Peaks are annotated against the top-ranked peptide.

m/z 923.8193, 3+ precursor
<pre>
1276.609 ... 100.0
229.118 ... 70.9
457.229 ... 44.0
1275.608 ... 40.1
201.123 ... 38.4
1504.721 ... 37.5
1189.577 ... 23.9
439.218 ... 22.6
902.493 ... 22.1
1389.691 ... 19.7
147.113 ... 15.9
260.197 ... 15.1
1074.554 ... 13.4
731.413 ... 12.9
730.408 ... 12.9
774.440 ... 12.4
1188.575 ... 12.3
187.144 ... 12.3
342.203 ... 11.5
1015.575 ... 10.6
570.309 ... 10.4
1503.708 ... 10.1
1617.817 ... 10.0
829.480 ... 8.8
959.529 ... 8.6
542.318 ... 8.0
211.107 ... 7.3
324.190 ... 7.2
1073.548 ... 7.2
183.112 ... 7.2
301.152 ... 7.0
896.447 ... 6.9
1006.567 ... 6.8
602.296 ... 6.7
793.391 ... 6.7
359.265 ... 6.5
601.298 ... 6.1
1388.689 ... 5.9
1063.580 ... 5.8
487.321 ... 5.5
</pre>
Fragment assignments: y8 at 902.493, y1 at 147.113, y2 at 260.197, y7 at 774.440, y9 at 1015.575, b10 at 1006.567, b11 at 1063.580
Assignment: LATIVQTHAAGPYSDTQIQADIQSIK - 0.90
Modified residues: none
Calculated monoisotopic mass: 2768.4345 Da
Matched intensity: 13%
Bond coverage: 7 of 25
Probable second peptide in the scan: EVIDISDDEVNEQVLK (2+, m/z 922.96): b2 at 229.118, b3 at 342.203, y3 at 359.265, b4 at 457.229, y4 at 487.321, b5 at 570.309, y6 at 730.408, y7 at 829.480, y9 at 1073.548, y10 at 1188.575, y11 at 1275.608, y12 at 1388.689, y13 at 1503.708

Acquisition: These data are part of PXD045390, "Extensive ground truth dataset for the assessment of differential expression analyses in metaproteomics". Protease used: trypsin. Acquisition: HCD on Orbitrap Exploris 480.